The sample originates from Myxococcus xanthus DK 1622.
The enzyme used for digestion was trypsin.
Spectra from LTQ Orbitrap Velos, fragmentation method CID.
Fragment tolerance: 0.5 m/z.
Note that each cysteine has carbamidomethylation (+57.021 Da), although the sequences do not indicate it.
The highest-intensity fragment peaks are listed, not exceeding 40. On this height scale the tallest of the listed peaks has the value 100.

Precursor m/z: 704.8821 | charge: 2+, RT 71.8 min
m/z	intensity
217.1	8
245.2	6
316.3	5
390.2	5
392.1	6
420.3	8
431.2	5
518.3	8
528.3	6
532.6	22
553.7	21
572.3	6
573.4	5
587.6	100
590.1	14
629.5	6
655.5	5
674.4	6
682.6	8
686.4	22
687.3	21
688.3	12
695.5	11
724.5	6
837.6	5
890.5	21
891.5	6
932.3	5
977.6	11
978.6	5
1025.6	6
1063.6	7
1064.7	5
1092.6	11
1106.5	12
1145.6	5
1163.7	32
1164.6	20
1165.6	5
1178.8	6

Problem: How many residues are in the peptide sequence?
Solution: Peptide length = 12 residues.

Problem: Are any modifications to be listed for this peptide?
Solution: Nope.

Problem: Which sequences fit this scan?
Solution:
- VMDPELHIDLVK (prob. 99%)

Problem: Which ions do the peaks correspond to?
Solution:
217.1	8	n/a
245.2	6	n/a
316.3	5	n/a
390.2	5	n/a
392.1	6	n/a
420.3	8	n/a
431.2	5	n/a
518.3	8	n/a
528.3	6	n/a
532.6	22	y9++
553.7	21	n/a
572.3	6	b5
573.4	5	n/a
587.6	100	y5
590.1	14	y10++
629.5	6	n/a
655.5	5	y11++
674.4	6	n/a
682.6	8	n/a
686.4	22	n/a
687.3	21	n/a
688.3	12	n/a
695.5	11	n/a
724.5	6	y6
837.6	5	y7
890.5	21	n/a
891.5	6	n/a
932.3	5	n/a
977.6	11	n/a
978.6	5	n/a
1025.6	6	n/a
1063.6	7	y9
1064.7	5	y9 iso1
1092.6	11	n/a
1106.5	12	n/a
1145.6	5	b10-H2O
1163.7	32	b10
1164.6	20	b10 iso1
1165.6	5	n/a
1178.8	6	y10

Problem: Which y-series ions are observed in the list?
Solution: y5, y6, y7, y9, y10 and y11.

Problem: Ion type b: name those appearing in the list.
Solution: b5 and b10.